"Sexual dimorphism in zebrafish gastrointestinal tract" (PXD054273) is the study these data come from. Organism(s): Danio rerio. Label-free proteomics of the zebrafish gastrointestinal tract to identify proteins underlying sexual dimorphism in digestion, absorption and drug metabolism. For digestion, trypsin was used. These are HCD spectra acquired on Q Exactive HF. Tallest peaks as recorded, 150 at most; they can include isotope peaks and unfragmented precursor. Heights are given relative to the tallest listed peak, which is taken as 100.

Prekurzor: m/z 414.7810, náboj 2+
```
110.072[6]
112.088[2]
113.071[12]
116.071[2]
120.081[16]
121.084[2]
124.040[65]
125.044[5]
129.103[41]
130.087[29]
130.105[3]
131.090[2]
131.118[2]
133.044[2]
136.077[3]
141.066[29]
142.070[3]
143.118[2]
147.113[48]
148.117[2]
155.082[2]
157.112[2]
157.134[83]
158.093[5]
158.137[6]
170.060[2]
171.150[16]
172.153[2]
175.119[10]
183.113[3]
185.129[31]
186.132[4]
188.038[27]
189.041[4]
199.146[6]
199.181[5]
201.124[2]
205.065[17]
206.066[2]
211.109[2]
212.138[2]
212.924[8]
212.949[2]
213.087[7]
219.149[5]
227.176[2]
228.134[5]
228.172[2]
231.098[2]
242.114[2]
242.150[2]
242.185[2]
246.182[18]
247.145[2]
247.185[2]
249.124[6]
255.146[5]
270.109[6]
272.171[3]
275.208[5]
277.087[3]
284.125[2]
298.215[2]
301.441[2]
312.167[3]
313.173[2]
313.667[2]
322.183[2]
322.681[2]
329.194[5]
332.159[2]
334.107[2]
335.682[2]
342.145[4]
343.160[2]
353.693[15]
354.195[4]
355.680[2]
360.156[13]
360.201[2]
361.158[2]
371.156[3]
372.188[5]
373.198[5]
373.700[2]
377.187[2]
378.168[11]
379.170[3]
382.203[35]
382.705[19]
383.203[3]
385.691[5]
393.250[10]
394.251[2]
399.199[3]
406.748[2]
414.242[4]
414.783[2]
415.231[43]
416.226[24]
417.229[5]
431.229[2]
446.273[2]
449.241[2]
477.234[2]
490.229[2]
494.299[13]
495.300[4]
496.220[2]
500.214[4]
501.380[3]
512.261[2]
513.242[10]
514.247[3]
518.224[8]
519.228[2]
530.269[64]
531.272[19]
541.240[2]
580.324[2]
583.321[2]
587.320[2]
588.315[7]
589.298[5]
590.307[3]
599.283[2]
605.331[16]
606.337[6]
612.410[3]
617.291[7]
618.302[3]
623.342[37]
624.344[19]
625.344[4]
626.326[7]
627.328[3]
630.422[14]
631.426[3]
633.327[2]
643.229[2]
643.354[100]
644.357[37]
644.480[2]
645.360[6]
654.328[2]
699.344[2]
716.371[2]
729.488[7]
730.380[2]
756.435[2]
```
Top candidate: VVELIKK
Chance of being right: 90%
Mods: none
Molecular formula: C39H73N9O10
Calculated monoisotopic mass: 827.5480 Da
Bonds covered: 5 of 6
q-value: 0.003
Neutral mass: 827.547 Da
Explained peaks:
129.103,y1-H2O+
130.087,y1-NH3+
130.105,y1-H2O+ 13C
131.090,y1-NH3+ 13C
147.113,y1+
148.117,y1+ 13C
171.150,a2+
172.153,a2+ 13C
199.146,b2+
275.208,y2+
414.783,prec++
501.380,y4+
612.410,y5-H2O+
630.422,y5+
631.426,y5+ 13C
729.488,y6+